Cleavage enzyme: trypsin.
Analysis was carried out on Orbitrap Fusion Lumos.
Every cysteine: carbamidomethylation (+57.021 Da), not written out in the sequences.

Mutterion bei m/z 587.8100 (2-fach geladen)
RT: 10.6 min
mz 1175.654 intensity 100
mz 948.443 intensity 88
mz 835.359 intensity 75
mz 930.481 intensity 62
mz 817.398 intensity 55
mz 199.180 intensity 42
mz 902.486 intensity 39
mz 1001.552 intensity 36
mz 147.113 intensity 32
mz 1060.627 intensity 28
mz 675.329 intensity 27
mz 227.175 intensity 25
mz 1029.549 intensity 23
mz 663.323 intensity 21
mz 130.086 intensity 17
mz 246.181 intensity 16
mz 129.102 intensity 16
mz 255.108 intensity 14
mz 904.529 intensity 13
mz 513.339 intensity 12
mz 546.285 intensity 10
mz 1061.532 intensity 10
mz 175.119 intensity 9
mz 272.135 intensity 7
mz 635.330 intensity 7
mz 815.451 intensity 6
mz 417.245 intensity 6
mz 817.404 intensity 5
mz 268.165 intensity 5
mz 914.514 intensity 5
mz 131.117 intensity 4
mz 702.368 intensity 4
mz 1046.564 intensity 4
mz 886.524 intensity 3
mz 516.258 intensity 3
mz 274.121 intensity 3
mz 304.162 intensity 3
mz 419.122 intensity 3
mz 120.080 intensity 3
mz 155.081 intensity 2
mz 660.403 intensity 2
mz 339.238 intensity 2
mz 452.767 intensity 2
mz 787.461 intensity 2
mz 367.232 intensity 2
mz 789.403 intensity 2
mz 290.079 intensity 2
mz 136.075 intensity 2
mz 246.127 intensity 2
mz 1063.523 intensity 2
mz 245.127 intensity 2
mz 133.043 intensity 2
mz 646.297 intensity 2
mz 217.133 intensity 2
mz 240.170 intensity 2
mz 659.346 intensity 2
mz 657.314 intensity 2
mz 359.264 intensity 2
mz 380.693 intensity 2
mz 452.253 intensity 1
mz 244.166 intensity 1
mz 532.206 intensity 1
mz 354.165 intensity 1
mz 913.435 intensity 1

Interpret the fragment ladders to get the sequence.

With m/z 587.8100 and charge 2+, the precursor has a neutral mass of 1173.605 Da.

From the C-terminus, the y series, with water plus one proton (19.018) as its origin:
y1 175.119: +156.101 = R
y2 304.162: +129.043 = E
y3 417.245: +113.083 = L/I
y4 546.285: +129.040 = E
y5 675.329: +129.044 = E
y6 835.359: +160.030 = C(+57.02)
y7 948.443: +113.084 = L/I
y8 1061.532: +113.089 = L/I
From the final y ion to the full peptide (MH+): 113.08 = L/I

Sequence matched: LLLCEELER (theoretical mass 1173.606 Da). The masses do not tell L from I, so that choice is not read from the ladders.

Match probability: 99%
Explained peaks:
133.04 → imm C(cam)
175.12 → y1
199.18 → a2
227.18 → b2
304.16 → y2
417.25 → y3
419.12 → CEE internal
532.21 → LCEE internal
546.29 → y4
657.31 → y5-H2O
675.33 → y5
835.36 → y6
948.44 → y7
1061.53 → y8